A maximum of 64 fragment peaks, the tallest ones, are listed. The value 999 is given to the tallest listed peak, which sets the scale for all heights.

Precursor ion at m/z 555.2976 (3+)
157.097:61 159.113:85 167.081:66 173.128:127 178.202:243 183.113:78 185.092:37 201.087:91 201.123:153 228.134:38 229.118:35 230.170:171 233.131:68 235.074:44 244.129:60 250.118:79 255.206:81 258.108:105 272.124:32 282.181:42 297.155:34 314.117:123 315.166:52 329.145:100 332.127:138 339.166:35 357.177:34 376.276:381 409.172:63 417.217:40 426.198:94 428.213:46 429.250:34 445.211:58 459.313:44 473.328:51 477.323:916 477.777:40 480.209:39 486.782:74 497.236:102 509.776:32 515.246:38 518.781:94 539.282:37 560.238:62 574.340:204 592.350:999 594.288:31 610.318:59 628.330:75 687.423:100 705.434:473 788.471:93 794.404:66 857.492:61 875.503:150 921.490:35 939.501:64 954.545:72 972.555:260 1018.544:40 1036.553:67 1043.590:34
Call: ISVGAEAPSM(ox)IDTK(tmt)
Estimated probability: 99%
Modified residues: oxidation on M10 and a TMT 6/10/11-plex tag on K14; Chemical formula: C68[13C]4H123N16[15N]O25S; Precursor error: +0.5 ppm; Intensity explained: 82%; From protein: 5-oxoprolinase (Oplah, Q8K010); Protein positions: 719-732
Assignments:
- 376.276: y(1)
- 477.323: y(2)
- 592.350: y(3)
- 705.434: y(4)
- 939.501: y(6)
- 1036.553: y(7)
- 518.781: y(7)++
- 201.123: b(2)
- 628.330: b(7)
- 459.313: y(2)-H2O
- 574.340: y(3)-H2O
- 687.423: y(4)-H2O
- 788.471: y(5)-CH4SO
- 875.503: y(6)-CH4SO
- 921.490: y(6)-H2O
- 972.555: y(7)-CH4SO
- 1018.544: y(7)-H2O
- 486.782: y(7)-CH4SO++
- 509.776: y(7)-H2O++
- 1043.590: y(8)-CH4SO
- 183.113: b(2)-H2O
- 282.181: b(3)-H2O
- 539.282: b(6)-H2O
- 610.318: b(7)-H2O
- 794.404: b(9)-H2O
- 173.128: a(2)
- 157.097: VG internal
- 167.081: PS-H2O internal
- 185.092: PS internal
- 201.087: AE internal
- 228.134: VGA internal
- 229.118: ID internal
- 235.074: SM(ox) internal
- 244.129: SVG internal
- 258.108: GAE internal
- 272.124: AEA internal
- 314.117: PSM(ox)-H2O internal
- 315.166: SVGA internal
- 329.145: GAEA internal
- 332.127: PSM(ox) internal
- 357.177: VGAE internal
- 445.211: PSM(ox)I internal
- 560.238: PSM(ox)ID internal
- 230.170: whole tag

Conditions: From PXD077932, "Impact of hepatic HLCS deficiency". Organism(s): Mus musculus. The sample: run type: fraction series; material: liver; genotype: Hlcs floxed; time: 24 h fasted; tmt mix: eGFP-injected control and iCre-injected Hlcs liver knockout; fraction: 24. Proteins were cut into peptides with trypsin. Measured on Orbitrap Fusion Lumos (HCD).